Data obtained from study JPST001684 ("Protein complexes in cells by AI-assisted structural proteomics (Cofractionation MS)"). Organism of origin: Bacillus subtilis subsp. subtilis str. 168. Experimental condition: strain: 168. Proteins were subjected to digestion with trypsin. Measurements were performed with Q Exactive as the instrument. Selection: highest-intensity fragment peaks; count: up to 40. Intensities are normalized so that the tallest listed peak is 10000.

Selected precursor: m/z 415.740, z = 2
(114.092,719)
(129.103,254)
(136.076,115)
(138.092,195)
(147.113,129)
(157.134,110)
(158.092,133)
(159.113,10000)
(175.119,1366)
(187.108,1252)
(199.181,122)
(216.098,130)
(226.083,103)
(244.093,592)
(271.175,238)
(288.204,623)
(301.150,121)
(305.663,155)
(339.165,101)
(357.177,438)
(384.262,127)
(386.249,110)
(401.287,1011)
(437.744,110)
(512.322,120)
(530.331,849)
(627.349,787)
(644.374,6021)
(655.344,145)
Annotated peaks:
m/z 175.119: y(1) +R
m/z 288.204: y(2) +I
m/z 401.287: y(3) +L
m/z 530.331: y(4) +E
m/z 644.374: y(5) +N
m/z 187.108: b(2) +SV
m/z 301.150: b(3) +N
m/z 158.092: y(1)-NH3
m/z 271.175: y(2)-NH3
m/z 384.262: y(3)-NH3
m/z 512.322: y(4)-H2O
m/z 627.349: y(5)-NH3
m/z 159.113: a(2)
m/z 216.098: int(NE-CO)
m/z 226.083: int(NE-H2O)
m/z 244.093: int(NE)
m/z 339.165: int(NEL-H2O)
m/z 357.177: int(NEL)
Interpretation: SVNELIR, 0.99
Modifications: none | Theoretical neutral mass: 829.4658 Da | Share of listed intensity explained: 92% | Backbone bonds with an ion: 5 of 6 | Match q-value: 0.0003 | Source protein: Surfactin synthase subunit 2 (srfAB, Q04747) | Species: Bacillus subtilis | Observed mass: 829.465 Da